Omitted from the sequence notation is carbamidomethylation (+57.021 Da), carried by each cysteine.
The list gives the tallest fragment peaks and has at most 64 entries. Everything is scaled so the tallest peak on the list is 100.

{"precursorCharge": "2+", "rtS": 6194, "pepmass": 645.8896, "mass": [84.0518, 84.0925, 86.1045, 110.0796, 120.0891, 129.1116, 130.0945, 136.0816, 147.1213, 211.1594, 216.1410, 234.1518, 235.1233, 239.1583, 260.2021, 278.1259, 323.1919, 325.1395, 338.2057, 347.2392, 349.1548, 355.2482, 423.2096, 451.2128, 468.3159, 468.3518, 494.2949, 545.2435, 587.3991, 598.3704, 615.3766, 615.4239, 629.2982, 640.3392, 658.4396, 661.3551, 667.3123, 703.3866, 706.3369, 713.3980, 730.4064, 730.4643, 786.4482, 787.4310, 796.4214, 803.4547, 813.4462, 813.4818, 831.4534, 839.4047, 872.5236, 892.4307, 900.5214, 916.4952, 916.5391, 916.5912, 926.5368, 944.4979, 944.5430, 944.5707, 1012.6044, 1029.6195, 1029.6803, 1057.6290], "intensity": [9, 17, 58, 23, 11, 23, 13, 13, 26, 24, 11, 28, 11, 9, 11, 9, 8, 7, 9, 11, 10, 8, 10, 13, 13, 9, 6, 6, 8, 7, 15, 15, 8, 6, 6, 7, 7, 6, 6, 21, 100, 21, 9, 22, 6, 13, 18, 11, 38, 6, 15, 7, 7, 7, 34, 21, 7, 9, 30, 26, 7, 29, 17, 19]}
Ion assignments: 129.11 a1; 216.14 y2-18; 234.15 y2; 239.16 b2-17; 338.21 b3-17; 347.24 y3; 355.25 b3; 468.32 b4; 587.40 a5; 598.37 b5-17; 615.38 b5; 713.40 b6-17; 730.41 b6; 803.45 a7; 813.45 b7-18; 831.45 b7; 916.54 a8; 926.54 b8-18; 944.54 b8; 1029.62 a9; 1057.63 b9
Sequence: RVVLFDTLISK, 65% or RVVLFDTLLSK, 35%

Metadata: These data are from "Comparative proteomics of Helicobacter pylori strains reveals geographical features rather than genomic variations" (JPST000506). Recorded for this sample: organism: Helicobacter pylori. Digestion of the proteins employed trypsin.